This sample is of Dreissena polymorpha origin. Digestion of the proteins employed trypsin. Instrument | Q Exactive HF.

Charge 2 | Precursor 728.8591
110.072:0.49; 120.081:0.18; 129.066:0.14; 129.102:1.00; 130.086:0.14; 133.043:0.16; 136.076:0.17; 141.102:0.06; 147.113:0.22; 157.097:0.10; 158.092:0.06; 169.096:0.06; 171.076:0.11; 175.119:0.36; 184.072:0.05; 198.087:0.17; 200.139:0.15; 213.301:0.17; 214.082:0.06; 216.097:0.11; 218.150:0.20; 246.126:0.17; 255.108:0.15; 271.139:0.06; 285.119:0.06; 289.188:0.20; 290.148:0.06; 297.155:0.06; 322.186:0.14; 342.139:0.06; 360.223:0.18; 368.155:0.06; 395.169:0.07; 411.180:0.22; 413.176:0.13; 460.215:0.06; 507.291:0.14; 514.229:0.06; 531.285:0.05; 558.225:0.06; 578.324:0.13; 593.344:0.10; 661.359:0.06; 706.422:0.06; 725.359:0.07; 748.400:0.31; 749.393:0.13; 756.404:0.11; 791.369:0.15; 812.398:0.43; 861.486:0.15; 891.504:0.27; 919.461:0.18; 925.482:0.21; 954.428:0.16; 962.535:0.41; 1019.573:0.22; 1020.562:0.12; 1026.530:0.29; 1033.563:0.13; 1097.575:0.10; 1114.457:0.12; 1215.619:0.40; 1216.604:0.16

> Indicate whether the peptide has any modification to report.
Yes. The peptide carries the following: oxidation on M10.

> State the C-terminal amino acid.
Lysine [K].

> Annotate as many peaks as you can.
ion	m/z
y1	147.113
y2	218.150
y3	289.188
y4	360.223
y5	507.291
y6	578.324
y7	725.359
y8	812.398
y9	925.482
y10	1026.530
y11	1097.575
b2	129.066
b3	216.097
y1-H2O	129.102
y1-NH3	130.086
y2-H2O	200.139
y8-CH4SO	748.400
y9-CH4SO	861.486
y10-CH4SO	962.535
y11-CH4SO	1033.563
b3-H2O	198.087
b4-H2O	255.108
b5-H2O	342.139
b6-H2O	413.176
b7-H2O	514.229
int(AFA)	290.148
imm. F	120.081

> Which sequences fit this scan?
AGSGSATLSM[Oxidation]AFAAAK
Certainty: 0.99

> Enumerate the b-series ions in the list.
b2 and b3.

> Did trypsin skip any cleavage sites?
No missed cleavages.